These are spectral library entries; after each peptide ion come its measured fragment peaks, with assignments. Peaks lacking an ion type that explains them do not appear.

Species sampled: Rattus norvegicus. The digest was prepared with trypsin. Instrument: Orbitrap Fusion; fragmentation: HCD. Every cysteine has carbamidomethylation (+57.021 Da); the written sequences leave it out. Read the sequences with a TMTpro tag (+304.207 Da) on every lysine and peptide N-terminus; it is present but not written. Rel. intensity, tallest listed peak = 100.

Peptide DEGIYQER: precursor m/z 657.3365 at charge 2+
- 136.076, 37 [imm Y]
- 158.092, 17 [y1-NH3]
- 175.119, 98 [y1]
- 287.135, 9 [y2-NH3]
- 304.161, 11 [y2]
- 305.214, 31 [intact tag]
- 415.193, 8 [y3-NH3]
- 420.241, 28 [b1]
- 432.220, 8 [y3]
- 521.289, 6 [a2]
- 549.283, 8 [b2]
- 578.257, 11 [y4-NH3]
- 595.283, 10 [y4]
- 606.306, 36 [b3]
- 691.395, 18 [a4]
- 719.389, 36 [b4]
- 765.389, 43 [y6]
- 876.421, 11 [y7-H2O]
- 882.452, 12 [b5]
- 894.431, 100 [y7]
- 1010.510, 6 [b6]
Certainty: 0.99